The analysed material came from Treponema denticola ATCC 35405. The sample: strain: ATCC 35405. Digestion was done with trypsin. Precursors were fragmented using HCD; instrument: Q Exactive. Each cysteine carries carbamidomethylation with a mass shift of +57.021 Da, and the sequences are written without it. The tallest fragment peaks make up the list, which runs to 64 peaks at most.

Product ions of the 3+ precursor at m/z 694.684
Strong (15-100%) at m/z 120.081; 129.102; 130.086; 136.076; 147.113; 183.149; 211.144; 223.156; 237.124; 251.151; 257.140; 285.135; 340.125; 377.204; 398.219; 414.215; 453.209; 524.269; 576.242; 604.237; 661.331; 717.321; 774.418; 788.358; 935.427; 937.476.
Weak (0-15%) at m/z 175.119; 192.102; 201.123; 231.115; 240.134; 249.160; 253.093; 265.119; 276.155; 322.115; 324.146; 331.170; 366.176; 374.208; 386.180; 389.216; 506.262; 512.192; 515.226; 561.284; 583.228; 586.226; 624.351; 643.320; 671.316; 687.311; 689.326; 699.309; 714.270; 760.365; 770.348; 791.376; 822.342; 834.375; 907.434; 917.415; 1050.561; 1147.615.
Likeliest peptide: TYSDHIAFPIYLHFTEK (99%)
Elemental formula: C100H140N22O27
Calculated monoisotopic mass: 2081.0258 Da
Source protein: Chaperone protein HtpG (htpG, P61188)
Organism: Treponema denticola
Residues whose order the peaks leave open: T1-Y2, S3-H5
Fragment matches:
- imm. F, 120.081
- y1-H2O+, 129.102
- y1-NH3+, 130.086
- imm. Y, 136.076
- y1+, 147.113
- PI-CO internal, 183.149
- PI internal, 211.144
- HI-CO internal, 223.156
- a2+, 237.124
- HI internal, 251.151
- DH internal, 253.093
- HF-CO internal, 257.140
- b2+, 265.119
- y2+, 276.155
- HF internal, 285.135
- SDH-H2O internal, 322.115
- y5++, 331.170
- SDH internal, 340.125
- DHI internal, 366.176
- PIY internal, 374.208
- y3+, 377.204
- HFT internal, 386.180
- LHF internal, 398.219
- YLH internal, 414.215
- SDHI internal, 453.209
- y4-H2O+, 506.262
- HFTE internal, 515.226
- y4+, 524.269
- YLHF internal, 561.284
- a5+, 576.242
- b5-H2O+, 586.226
- b5+, 604.237
- PIYLH internal, 624.351
- y5-H2O+, 643.320
- y5+, 661.331
- a6+, 689.326
- b6-H2O+, 699.309
- b6+, 717.321
- a7+, 760.365
- b7-H2O+, 770.348
- y6+, 774.418
- b7+, 788.358
- a8+, 907.434
- b8-H2O+, 917.415
- b8+, 935.427
- y7+, 937.476
- y8+, 1050.561
- y9+, 1147.615